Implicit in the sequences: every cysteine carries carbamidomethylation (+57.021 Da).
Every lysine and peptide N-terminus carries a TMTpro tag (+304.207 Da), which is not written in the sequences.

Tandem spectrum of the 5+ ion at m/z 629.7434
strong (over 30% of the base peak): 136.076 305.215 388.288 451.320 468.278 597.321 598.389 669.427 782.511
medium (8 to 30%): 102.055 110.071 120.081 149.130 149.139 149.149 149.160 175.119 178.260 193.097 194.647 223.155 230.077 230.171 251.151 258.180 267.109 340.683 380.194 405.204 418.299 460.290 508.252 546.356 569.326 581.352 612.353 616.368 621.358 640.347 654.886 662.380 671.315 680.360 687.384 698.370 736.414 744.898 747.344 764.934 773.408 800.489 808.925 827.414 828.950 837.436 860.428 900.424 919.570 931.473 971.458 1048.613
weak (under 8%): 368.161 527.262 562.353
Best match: YETEKNN[Deamidated]GAGYFLEHLAFK (prob. 0.98)
Mods: deamidation on N7; Elemental formula: C127[13C]21H221N27[15N]6O41; Precursor error: +1.8 ppm; From protein: Cytochrome b-c1 complex subunit 1, mitochondrial (Uqcrc1, Q9CZ13); Location: 81-99; Taxon: Mus musculus; Precursor neutral mass: 3143.681 Da; Stretches of unproven order: K5-N6
Peak annotations: 451.32 (y1), 598.39 (y2), 669.43 (y3), 782.51 (y4), 919.57 (y5), 460.29 (y5^2), 1048.61 (y6), 581.35 (y7^2), 654.89 (y8^2), 736.41 (y9^2), 764.93 (y10^2), 468.28 (b1), 597.32 (b2), 698.37 (b3), 827.41 (b4), 687.38 (b6^2), 744.90 (b7^2), 773.41 (b8^2), 808.93 (b9^2), 837.44 (b10^2), 680.36 (b3-18), 621.36 (b5-18^2), 569.33 (a2), 223.16 (internal-HL-28), 230.08 (internal-NN[Deamidated]), 251.15 (internal-HL), 267.11 (internal-EH), 368.16 (internal-GYF), 380.19 (internal-LEH), 527.26 (internal-FLEH), 562.35 (internal-EK), 662.38 (internal-KNN[Deamidated]), 102.06 (immonium E), 110.07 (immonium H), 120.08 (immonium F), 136.08 (immonium Y), 305.22 (intact tag)

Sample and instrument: Organism: Mus musculus. Peptides were generated by digestion with trypsin. Acquired on Orbitrap Fusion Lumos with HCD.